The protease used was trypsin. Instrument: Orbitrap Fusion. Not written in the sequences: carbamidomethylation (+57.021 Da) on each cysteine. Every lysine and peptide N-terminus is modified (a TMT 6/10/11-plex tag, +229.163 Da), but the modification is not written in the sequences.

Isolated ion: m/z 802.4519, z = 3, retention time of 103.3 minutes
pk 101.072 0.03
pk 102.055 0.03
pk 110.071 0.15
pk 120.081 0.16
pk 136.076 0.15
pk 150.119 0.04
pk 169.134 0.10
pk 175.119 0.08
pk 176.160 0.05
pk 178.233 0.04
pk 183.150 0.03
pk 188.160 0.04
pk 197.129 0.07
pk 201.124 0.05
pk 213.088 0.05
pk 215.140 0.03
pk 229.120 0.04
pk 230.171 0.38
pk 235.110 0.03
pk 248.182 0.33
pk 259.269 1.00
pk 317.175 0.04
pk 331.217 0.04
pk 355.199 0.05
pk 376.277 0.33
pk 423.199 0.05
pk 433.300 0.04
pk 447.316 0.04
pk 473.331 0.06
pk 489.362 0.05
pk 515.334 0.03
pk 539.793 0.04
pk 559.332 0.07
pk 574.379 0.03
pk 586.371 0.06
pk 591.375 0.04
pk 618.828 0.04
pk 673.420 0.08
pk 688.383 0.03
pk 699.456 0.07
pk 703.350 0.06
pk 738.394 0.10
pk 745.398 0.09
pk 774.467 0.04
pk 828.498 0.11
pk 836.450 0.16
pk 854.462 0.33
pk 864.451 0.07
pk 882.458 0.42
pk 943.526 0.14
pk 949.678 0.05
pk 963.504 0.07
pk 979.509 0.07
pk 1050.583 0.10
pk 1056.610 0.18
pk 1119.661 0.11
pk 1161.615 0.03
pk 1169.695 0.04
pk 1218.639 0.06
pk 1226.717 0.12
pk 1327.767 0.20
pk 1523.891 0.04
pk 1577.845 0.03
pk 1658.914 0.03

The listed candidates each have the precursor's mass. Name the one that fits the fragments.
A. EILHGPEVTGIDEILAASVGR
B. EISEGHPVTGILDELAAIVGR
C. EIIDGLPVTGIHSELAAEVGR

B
The counts of b and y ions that match are 2 for A, 18 for B and 1 for C.

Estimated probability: 0.90
Labelled peaks:
102.06  imm. E
110.07  imm. H
175.12  y1
230.17  cleaved tag
331.22  a1
355.20  int. PVTG
515.33  y5
539.79  b8++
559.33  b3
586.37  y6
618.83  b10++
699.46  y7
745.40  b5
828.50  y8
854.46  a6
864.45  b6-H2O
882.46  b6
943.53  y9
979.51  b7
1056.61  y10
1161.62  b9-H2O
1169.70  y11
1218.64  b10-H2O
1226.72  y12
1327.77  y13
1523.89  y15
1577.85  b13